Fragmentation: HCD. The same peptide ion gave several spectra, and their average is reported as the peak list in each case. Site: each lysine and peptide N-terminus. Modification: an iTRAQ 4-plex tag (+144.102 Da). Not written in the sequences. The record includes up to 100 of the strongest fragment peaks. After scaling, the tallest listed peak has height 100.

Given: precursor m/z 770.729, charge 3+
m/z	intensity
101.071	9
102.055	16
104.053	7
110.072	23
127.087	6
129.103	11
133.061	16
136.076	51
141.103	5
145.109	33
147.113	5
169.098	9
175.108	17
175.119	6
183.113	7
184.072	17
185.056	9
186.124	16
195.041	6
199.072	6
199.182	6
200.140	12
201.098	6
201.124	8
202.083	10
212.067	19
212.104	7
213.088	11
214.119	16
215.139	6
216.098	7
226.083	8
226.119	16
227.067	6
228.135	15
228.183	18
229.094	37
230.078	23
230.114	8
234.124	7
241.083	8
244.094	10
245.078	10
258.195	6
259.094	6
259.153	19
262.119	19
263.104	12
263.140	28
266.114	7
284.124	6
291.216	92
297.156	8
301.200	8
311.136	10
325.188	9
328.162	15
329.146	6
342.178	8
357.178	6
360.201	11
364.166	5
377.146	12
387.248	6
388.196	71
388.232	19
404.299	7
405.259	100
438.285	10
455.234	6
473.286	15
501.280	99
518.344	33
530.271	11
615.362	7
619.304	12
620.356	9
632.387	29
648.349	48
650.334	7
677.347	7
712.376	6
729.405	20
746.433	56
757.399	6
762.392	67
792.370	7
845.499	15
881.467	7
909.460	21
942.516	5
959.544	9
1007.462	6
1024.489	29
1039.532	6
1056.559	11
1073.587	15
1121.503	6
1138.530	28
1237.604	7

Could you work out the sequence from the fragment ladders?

Neutral precursor mass: 2309.165 Da, from m/z 770.729 at charge 3+.

y series, read from the C-terminus, starting from water plus a proton (19.018):
y1 291.216: +272.198 = K(+144.10)
y2 405.259: +114.043 = N
y3 518.344: +113.085 = L/I
y4 632.387: +114.043 = N
y5 746.433: +114.046 = N
y6 845.499: +99.066 = V
y7 959.544: +114.045 = N
y8 1073.587: +114.043 = N
The gap from the last y ion to the whole peptide (MH+) is 1236.59, which corresponds to an open gap

Starting from a proton (1.007), the b series reads from the N-terminus:
b1 259.153: +258.146 = N with the terminal +144.10
b2 388.196: +129.043 = E
b3 501.280: +113.084 = L/I
b4 648.349: +147.069 = F
b5 762.392: +114.043 = N
b6 909.460: +147.068 = F
b7 1024.489: +115.029 = D
b8 1138.530: +114.041 = N
b9 1237.604: +99.074 = V

Match: NEIFNFDNVNNVNNINK, calculated mass 2309.164 Da. The steps do not tell L from I, so the letters chosen there are not shown by the ladders.

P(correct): 0.99
Fragment matches:
- 291.216: y1
- 405.259: y2
- 518.344: y3
- 632.387: y4
- 746.433: y5
- 845.499: y6
- 959.544: y7
- 1073.587: y8
- 259.153: b1
- 388.196: b2
- 501.280: b3
- 648.349: b4
- 762.392: b5
- 909.460: b6
- 1024.489: b7
- 1138.530: b8
- 1237.604: b9
- 387.248: y2-18
- 388.232: y2-17
- 615.362: y4-17
- 729.405: y5-17
- 942.516: y7-17
- 1056.559: y8-17
- 1007.462: b7-17
- 1121.503: b8-17
- 360.201: a2
- 473.286: a3
- 620.356: a4
- 881.467: a6
- 186.124: int NV-28
- 200.140: int NI-28
- 201.098: int NN-28
- 202.083: int DN-28
- 214.119: int NV
- 228.135: int NI
- 229.094: int NN
- 230.078: int DN
- 234.124: int FN-28
- 262.119: int FN
- 263.104: int FD
- 328.162: int NVN
- 329.146: int DNV
- 342.178: int NNI
- 377.146: int NFD
- 102.055: immonium E
- 145.109: whole tag